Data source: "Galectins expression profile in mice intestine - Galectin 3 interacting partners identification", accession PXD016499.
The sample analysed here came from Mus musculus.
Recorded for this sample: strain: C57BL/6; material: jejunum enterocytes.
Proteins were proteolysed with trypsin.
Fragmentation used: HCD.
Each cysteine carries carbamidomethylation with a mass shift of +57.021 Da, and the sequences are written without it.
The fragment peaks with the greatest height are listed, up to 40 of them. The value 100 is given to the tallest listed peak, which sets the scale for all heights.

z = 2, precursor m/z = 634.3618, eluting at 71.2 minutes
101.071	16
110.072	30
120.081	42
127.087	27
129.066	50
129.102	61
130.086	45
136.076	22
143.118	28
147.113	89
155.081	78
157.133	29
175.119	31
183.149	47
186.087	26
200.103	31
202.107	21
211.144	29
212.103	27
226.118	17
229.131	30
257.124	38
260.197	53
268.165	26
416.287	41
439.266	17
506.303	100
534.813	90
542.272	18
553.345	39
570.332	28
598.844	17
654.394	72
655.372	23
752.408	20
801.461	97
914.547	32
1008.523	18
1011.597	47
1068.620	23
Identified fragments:
147.113,y1 +K
260.197,y2 +I
416.287,y4 +GV
553.345,y5 +H
654.394,y6 +T
801.461,y7 +F
914.547,y8 +L
1011.597,y9 +P
506.303,y9 2+
1068.620,y10 +G
534.813,y10 2+
570.332,y11 2+ +A
598.844,y12 2+ +G
129.066,b2 +AG
200.103,b3 +A
257.124,b4 +G
1008.523,b11
129.102,y1-H2O
130.086,y1-NH3
101.071,a2
229.131,a4
127.087,internal-GP-CO
155.081,internal-GP
183.149,internal-PL-CO
186.087,internal-GAG
211.144,internal-PL
226.118,internal-AGP
268.165,internal-GPL
110.072,H immonium
120.081,F immonium
Top hit: AGAGPLFTHGVIK, probability 0.99
Molecular formula: C59H94N16O15 | Mass error: +0.5 ppm | Bond coverage: 11 of 12 | Species: Mus musculus | Order not fixed by the main ion series: G10-V11